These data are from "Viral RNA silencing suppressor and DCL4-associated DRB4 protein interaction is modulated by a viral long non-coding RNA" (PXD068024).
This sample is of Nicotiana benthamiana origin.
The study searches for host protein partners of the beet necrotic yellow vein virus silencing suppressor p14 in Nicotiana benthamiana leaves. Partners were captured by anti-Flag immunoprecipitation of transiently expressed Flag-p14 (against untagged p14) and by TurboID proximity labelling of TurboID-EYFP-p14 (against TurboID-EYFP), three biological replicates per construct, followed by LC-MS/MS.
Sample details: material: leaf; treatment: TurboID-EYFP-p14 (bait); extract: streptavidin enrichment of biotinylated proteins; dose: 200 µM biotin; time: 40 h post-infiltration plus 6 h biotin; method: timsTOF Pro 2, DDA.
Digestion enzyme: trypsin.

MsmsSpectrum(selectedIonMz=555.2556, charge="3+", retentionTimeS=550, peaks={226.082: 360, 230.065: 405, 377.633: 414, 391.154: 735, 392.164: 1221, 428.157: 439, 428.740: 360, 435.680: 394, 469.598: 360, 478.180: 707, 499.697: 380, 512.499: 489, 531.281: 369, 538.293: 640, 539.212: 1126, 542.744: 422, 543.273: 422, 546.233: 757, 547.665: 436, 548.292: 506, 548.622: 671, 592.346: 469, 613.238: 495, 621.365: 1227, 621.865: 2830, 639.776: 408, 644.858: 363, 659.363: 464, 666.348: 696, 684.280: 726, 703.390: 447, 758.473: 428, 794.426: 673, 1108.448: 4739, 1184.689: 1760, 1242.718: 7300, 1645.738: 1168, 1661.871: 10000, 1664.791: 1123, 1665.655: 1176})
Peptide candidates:
1) IHSDC(cam)AAN(deam)QQVTYR [low]
Observed mass: 1662.745 Da
Fragment ions: 435.680 -> b(8)^2+ | 499.697 -> b(9)^2+ | 538.293 -> y(4) | 613.238 -> b(5) | 666.348 -> y(5) | 684.280 -> b(6) | 794.426 -> y(6) | 1108.448 -> b(10)-H2O